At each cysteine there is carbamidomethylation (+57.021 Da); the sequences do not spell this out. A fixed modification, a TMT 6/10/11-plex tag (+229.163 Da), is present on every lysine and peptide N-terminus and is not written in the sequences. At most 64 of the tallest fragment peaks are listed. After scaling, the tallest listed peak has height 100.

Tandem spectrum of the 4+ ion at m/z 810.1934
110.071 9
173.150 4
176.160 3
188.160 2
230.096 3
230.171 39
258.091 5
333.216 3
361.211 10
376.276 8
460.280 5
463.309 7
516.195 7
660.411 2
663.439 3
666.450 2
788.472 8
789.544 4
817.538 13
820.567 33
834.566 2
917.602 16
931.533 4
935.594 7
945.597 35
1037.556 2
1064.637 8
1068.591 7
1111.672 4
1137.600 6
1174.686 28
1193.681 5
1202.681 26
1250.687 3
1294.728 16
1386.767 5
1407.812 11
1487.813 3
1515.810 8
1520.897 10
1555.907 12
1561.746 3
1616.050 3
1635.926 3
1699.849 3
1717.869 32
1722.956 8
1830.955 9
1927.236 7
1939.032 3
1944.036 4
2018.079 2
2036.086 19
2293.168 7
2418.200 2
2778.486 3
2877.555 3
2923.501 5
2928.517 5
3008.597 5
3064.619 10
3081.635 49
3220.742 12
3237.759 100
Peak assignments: [(376.276, "y(1)"), (463.309, "y(2)"), (820.567, "y(3)"), (935.594, "y(4)"), (1064.637, "y(5)"), (1193.681, "y(6)"), (1294.728, "y(7)"), (1407.812, "y(8)"), (1520.897, "y(9)"), (1635.926, "y(10)"), (1722.956, "y(11)"), (1939.032, "y(13)"), (2036.086, "y(14)"), (2293.168, "y(16)"), (2778.486, "y(18)"), (2877.555, "y(19)"), (361.211, "b(1)"), (460.280, "b(2)"), (817.538, "b(3)"), (945.597, "b(4)"), (1202.681, "b(6)"), (1386.767, "b(8)"), (1515.810, "b(9)"), (1717.869, "b(11)"), (1830.955, "b(12)"), (1944.036, "b(13)"), (2418.200, "b(17)"), (2018.079, "y(14)-H2O"), (1699.849, "b(11)-H2O"), (333.216, "a(1)"), (789.544, "a(3)"), (917.602, "a(4)"), (1174.686, "a(6)"), (1487.813, "a(9)"), (3237.759, "precursor"), (230.096, "internal PC-CO"), (258.091, "internal PC"), (516.195, "internal PSESD"), (230.171, "tag ion")]
Sequence: MVKQPCPSESDIITEEDKSK (confidence 99%)
Chemical formula: C128[13C]16H241N29[15N]4O45S2
Calculated monoisotopic mass: 3236.7444 Da
Error: +0.0 ppm
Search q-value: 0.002
Organism: Homo sapiens
Observed mass: 3236.744 Da
Stretches of unproven order: P5-C6

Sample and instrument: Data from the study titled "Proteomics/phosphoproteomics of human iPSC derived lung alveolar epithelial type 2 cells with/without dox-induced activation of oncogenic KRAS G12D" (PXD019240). In terms of species, the sample is from Homo sapiens. Proteolytic enzyme: trypsin. Recorded on Q Exactive HF-X. Fragment peaks have been charge-reduced to 1+ wherever their charge could be determined.